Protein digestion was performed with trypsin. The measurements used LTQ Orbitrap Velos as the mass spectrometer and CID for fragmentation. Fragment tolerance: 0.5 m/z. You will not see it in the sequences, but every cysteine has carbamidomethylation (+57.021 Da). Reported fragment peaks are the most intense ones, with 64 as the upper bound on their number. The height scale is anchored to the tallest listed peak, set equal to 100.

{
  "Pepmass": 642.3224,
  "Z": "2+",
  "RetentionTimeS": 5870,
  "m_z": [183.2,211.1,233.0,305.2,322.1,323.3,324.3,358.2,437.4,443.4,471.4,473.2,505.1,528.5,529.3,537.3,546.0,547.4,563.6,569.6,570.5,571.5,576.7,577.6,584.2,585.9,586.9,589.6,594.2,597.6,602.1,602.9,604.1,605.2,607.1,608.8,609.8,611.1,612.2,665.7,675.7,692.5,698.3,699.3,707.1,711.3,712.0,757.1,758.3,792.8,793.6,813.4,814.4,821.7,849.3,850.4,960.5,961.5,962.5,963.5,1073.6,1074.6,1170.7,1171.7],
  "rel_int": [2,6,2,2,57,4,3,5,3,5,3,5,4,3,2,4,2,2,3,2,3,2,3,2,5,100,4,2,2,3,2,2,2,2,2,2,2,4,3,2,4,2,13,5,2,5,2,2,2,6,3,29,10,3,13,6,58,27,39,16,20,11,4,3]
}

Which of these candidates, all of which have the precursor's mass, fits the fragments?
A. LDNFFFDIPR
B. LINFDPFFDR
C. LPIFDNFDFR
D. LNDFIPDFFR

Which one? C, LPIFDNFDFR. Matching b and y ions: 5 for A, 6 for B, 14 for C and 8 for D.

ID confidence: 99%
Peak labels:
183.2 a2
211.1 b2
305.2 y2-NH3
322.1 y2
437.4 y3
443.4 a4
471.4 b4
537.3 y8^2
584.2 y4
585.9 y9^2
698.3 y5
699.3 y5+i
813.4 y6
814.4 y6+i
960.5 y7
961.5 y7+i
962.5 b8
963.5 b8+i
1073.6 y8
1074.6 y8+i
1170.7 y9
1171.7 y9+i